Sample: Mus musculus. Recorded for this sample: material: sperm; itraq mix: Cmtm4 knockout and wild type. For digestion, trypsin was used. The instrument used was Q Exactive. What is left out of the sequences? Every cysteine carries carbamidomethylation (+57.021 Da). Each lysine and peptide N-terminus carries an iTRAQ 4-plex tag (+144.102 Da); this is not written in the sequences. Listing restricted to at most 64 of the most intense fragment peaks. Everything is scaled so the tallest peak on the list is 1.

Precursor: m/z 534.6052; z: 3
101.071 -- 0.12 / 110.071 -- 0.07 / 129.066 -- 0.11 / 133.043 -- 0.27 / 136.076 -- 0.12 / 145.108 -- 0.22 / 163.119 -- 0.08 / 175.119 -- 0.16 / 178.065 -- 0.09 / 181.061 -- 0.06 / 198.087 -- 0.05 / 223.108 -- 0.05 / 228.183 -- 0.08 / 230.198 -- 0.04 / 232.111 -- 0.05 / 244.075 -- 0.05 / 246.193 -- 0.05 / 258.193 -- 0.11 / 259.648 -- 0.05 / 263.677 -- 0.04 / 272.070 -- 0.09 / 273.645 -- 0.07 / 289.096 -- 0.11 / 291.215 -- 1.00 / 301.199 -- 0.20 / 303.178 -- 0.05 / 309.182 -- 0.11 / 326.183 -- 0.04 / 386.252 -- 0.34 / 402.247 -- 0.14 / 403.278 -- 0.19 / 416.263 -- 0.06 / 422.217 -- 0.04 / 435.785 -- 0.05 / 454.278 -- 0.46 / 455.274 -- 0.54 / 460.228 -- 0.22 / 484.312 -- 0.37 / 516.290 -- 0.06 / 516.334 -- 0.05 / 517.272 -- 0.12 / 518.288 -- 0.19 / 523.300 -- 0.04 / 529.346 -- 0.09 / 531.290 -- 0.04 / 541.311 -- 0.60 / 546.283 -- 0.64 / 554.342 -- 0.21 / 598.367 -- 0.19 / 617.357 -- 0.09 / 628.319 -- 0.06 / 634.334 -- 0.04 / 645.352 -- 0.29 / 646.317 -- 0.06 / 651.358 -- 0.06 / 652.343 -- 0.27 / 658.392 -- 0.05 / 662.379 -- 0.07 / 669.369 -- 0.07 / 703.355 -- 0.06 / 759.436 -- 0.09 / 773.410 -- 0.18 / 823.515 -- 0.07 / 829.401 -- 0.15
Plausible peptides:
#1 LQCVQCQSYK: very high, 99%
Mods: only the fixed ones | Monoisotopic mass: 1600.7945 Da | Mass error: -0.5 ppm | Bond coverage: 9 of 9 | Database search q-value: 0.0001 | Measured neutral mass: 1600.794 Da
Fragment matches: [(101.071, "imm(Q)"), (133.043, "imm(C(cam))"), (136.076, "imm(Y)"), (145.108, "cleaved tag"), (230.198, "a1"), (258.193, "b1"), (289.096, "internal QC"), (291.215, "y1"), (326.183, "y4-H2O^2+"), (386.252, "b2"), (454.278, "y2"), (518.288, "a3"), (523.300, "y3-H2O"), (541.311, "y3"), (546.283, "b3"), (617.357, "a4"), (628.319, "b4-NH3"), (645.352, "b4"), (651.358, "y4-H2O"), (652.343, "y4-NH3"), (669.369, "y4"), (773.410, "b5"), (829.401, "y5")]